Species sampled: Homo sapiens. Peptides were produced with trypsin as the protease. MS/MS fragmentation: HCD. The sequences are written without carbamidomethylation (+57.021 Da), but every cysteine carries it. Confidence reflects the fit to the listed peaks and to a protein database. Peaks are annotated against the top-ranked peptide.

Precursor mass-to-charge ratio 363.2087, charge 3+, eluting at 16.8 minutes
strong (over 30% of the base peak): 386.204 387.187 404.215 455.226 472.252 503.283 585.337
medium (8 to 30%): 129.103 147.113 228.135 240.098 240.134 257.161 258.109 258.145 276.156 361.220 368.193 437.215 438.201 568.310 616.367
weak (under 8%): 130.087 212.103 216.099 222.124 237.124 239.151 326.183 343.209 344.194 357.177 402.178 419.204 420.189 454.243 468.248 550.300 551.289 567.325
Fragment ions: 503.28 y4, 387.19 y3-NH3, 386.20 y3-H2O, 472.25 b4, 585.34 b5, 404.22 y3, 455.23 b4-NH3, 616.37 y5, 568.31 b5-NH3, 258.15 y2-H2O, 276.16 y2, 129.10 y1-H2O, 240.10 QE-H2O internal, 240.13 b2-NH3, 147.11 y1, 258.11 QE internal, 257.16 b2, 228.14 VQ internal, 216.10 QS internal, 357.18 VQE internal, 130.09 y1-NH3, 454.24 b4-H2O, 344.19 b3, 567.33 b5-H2O, 239.15 b2-H2O, 326.18 b3-H2O
Interpretation: KQSQLVQEK (99%)
Modified residues: none | Error: +0.9 ppm | Bond coverage: 7 of 8 | Observed mass: 1086.604 Da